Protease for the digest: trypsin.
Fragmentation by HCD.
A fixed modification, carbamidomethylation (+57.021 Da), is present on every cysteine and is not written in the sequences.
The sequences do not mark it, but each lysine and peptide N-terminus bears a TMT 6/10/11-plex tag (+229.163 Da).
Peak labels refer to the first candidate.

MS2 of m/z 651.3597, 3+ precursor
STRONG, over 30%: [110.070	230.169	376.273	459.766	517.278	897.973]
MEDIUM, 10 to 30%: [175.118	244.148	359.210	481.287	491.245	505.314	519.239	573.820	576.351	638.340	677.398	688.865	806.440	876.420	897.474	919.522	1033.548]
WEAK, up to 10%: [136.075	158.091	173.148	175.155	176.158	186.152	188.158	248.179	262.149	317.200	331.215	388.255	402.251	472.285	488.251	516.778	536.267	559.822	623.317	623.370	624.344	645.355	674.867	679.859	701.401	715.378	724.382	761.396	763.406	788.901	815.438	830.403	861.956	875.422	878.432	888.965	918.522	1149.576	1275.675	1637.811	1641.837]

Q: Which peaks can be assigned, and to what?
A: 230.17 -> tag ion | 317.20 -> b1 | 376.27 -> y1 | 402.25 -> b3^2 | 459.77 -> b4^2 | 505.31 -> y2 | 517.28 -> b5^2 | 573.82 -> b6^2 | 576.35 -> y3 | 638.34 -> b7^2 | 645.36 -> parent-H2O^3 | 677.40 -> y4 | 679.86 -> b8-H2O^2 | 688.87 -> b8^2 | 715.38 -> b9-H2O^2 | 724.38 -> b9^2 | 788.90 -> b10^2 | 806.44 -> y5 | 918.52 -> b4 | 919.52 -> y6 | 1033.55 -> b5 | 1149.58 -> y8 | 1275.68 -> b7

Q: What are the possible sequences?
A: SKEDDLETAEK
Confidence in the match: 99%

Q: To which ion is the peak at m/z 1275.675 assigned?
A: m/z 1275.675 is labelled b7, which refers to the first 7 residues (SKEDDLE), charge 1+.